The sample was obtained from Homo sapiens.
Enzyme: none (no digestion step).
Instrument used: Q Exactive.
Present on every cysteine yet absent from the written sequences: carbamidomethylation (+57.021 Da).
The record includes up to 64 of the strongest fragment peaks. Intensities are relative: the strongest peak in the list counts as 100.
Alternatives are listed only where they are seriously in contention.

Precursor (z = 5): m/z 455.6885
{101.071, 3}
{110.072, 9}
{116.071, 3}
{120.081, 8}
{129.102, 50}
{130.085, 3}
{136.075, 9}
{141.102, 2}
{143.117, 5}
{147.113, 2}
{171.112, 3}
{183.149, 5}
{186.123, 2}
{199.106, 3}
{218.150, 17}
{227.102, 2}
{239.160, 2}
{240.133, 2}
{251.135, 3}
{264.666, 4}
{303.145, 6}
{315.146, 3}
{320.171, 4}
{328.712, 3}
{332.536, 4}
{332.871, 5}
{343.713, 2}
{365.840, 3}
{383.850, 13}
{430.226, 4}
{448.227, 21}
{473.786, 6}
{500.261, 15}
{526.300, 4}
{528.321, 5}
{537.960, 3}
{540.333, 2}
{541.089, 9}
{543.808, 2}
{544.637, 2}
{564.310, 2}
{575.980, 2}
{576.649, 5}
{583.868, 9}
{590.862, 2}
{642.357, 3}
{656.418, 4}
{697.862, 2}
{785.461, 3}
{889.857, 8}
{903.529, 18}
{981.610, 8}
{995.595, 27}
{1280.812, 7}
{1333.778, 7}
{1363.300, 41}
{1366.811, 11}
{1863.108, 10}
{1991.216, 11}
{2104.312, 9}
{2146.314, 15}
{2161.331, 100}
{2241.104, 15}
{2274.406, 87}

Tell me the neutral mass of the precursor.
2273.406 Da, which is the difference m/z − 1.00728 multiplied by 5.

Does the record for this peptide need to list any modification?
Nope.

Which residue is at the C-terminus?
Lysine (K)

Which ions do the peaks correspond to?
y1-H2O 129.102, y1-NH3 130.085, a2 143.117, y1 147.113, b2 171.112, y2 218.150, y5^2+ 264.666, y6^2+ 328.712, y9^3+ 332.536, y5 528.321, b15^3+ 540.333, y11^2+ 590.862, y6 656.418, y7 785.461, b9 981.610, y9 995.595, y17 1863.108, y18 1991.216, y19 2104.312, y20 2161.331, precursor 2274.406

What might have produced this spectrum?
IGLKLRGKDIGKPIEKGPRAK (99%)

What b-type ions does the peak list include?
b2, b9 and b15.

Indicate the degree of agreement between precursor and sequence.
Error +0.1 ppm vs. calculated m/z 455.6885.

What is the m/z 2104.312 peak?
m/z 2104.312 is y19: the last 19 residues (LKLRGKDIGKPIEKGPRAK), charge 1+.